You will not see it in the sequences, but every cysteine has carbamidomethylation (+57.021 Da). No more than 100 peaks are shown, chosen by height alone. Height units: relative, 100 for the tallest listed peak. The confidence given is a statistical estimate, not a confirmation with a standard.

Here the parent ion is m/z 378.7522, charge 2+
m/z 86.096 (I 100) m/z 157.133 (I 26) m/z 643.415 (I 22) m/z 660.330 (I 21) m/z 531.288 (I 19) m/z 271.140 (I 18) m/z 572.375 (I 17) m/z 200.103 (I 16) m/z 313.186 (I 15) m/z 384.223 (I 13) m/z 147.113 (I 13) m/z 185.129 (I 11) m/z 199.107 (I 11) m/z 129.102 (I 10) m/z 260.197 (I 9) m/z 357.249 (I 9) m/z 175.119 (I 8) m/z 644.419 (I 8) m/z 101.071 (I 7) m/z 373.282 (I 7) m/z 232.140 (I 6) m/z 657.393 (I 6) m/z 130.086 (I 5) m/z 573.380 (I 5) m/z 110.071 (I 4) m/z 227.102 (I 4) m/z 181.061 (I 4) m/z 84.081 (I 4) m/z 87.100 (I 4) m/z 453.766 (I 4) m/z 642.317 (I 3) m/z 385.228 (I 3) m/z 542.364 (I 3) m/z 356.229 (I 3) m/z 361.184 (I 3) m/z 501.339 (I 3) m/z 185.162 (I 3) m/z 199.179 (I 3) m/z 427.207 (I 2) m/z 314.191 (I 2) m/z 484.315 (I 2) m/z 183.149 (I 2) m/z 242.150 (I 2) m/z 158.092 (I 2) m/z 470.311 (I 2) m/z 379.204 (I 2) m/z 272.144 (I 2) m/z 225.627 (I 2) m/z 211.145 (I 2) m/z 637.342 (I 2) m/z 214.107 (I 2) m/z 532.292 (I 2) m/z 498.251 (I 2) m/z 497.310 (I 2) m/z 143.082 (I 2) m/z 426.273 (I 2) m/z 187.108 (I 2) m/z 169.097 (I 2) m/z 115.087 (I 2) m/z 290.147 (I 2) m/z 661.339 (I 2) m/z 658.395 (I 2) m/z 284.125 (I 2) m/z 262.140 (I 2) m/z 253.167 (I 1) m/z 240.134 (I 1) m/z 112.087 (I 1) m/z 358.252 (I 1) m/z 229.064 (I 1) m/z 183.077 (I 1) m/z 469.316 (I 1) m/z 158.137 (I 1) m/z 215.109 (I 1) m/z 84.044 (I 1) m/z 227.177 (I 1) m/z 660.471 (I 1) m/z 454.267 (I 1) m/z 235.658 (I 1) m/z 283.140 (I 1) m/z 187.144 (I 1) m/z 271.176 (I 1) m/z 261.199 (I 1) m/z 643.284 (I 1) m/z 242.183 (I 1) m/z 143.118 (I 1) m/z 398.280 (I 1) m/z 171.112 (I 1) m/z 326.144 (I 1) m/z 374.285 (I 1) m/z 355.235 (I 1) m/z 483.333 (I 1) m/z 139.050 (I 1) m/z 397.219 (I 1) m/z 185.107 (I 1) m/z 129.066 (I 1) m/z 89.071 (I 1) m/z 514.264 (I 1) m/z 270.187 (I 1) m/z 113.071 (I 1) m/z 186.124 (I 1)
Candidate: LAAQLIK
Confidence: secure
Mods: none | Calculated monoisotopic mass: 755.4905 Da | Mass error: -0.9 ppm | Bonds covered: 6 of 6 | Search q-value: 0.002 | From protein: Peptidase M16-like protein (Probable peptidase signal peptide protein) (Rmet_0283, Q1LRQ7) | Organism: Cupriavidus metallidurans | Observed mass: 755.490 Da | Residues whose order the peaks leave open: none
Interpreted peaks: 147.113 y1, 260.197 y2, 373.282 y3, 501.339 y4, 572.375 y5, 643.415 y6, 185.129 b2, 384.223 b4, 497.310 b5, 129.102 y1-H2O, 130.086 y1-NH3, 483.333 y4-H2O, 484.315 y4-NH3, 157.133 a2, 356.229 a4, 469.316 a5, 115.087 internal AA-CO, 143.082 internal AA, 199.179 internal LI-CO, 200.103 internal AQ, 227.177 internal LI, 242.150 internal QL, 271.140 internal AAQ, 313.186 internal AQL, 355.235 internal QLI, 426.273 internal AQLI, 84.044 imm(Q-NH3), 84.081 imm(K-NH3), 86.096 imm(L/I), 101.071 imm(Q), 87.100 imm(L/I) M+1, 158.137 a2 M+1, 261.199 y2 M+1, 272.144 internal AAQ M+1, 314.191 internal AQL M+1, 374.285 y3 M+1, 385.228 b4 M+1, 573.380 y5 M+1, 644.419 y6 M+1

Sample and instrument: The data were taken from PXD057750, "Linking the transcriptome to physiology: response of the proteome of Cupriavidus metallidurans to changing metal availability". The sample was taken from Cupriavidus metallidurans CH34. Sample conditions: medium: Tris-buffered mineral salt medium with sodium gluconate. Digest: trypsin. Acquisition details: instrument Orbitrap Exploris 480, fragmentation HCD.